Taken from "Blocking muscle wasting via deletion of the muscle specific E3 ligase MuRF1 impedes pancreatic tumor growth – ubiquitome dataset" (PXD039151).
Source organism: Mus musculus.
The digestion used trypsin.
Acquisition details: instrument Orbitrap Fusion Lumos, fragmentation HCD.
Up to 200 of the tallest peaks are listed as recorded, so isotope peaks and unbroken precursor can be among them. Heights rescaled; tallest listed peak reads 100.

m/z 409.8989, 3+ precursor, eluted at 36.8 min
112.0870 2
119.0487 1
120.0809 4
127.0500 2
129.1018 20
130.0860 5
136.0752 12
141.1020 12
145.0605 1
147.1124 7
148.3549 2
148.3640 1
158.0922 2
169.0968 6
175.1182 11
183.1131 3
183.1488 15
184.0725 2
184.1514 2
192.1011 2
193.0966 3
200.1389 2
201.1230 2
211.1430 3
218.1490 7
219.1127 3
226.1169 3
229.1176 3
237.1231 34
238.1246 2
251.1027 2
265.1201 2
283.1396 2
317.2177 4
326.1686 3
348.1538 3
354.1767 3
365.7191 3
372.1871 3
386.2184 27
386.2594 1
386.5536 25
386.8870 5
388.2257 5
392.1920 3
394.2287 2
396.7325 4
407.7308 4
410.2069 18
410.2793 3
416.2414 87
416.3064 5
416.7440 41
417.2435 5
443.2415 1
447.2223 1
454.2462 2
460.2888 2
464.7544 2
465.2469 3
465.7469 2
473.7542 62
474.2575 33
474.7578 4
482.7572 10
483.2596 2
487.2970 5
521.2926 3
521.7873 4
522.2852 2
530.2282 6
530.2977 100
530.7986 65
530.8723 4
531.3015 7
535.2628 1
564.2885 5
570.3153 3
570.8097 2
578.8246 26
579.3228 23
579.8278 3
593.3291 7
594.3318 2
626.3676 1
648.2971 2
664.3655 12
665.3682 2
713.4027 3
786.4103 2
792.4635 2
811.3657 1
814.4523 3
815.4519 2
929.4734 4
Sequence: APLDTSRVNVR (0.99)
Chemical formula: C51H90N18O17
Taxon: Mus musculus
Measured neutral mass: 1226.675 Da
Peptide ends: one end was not made by the enzyme
Residues the ladder does not order: S6-R7, N9-V10
Peak assignments: Imm-R-NH3 112.0870, a2 141.1020, y1-NH3 158.0922, b2 169.0968, y1 175.1182, internal PL-CO 183.1488, internal PL-CO isotope 184.1514, internal LD-CO 201.1230, internal PL 211.1430, internal LD 229.1176, internal PLD 326.1686, y6++ 365.7191, y10+++ 386.2184, y10+++ isotope 386.5536, y10+++ 2nd isotope 386.8870, y3 388.2257, y7-NH3++ 407.7308, y7++ 416.2414, y7++ isotope 416.7440, y7++ 2nd isotope 417.2435, y8-H2O++ 464.7544, y8-NH3++ 465.2469, y8-NH3++ isotope 465.7469, y8++ 473.7542, y8++ isotope 474.2575, y8++ 2nd isotope 474.7578, y4 487.2970, y9-H2O++ 521.2926, y9-NH3++ 521.7873, y9-NH3++ isotope 522.2852, y9++ 530.2977, y9++ isotope 530.7986, y9++ 2nd isotope 531.3015, y10-NH3++ 570.3153, y10++ 578.8246, y10++ isotope 579.3228, y10++ 2nd isotope 579.8278, y5-NH3 626.3676, y6-NH3 713.4027, y7-NH3 814.4523, y7-NH3 isotope 815.4519, y8-NH3 929.4734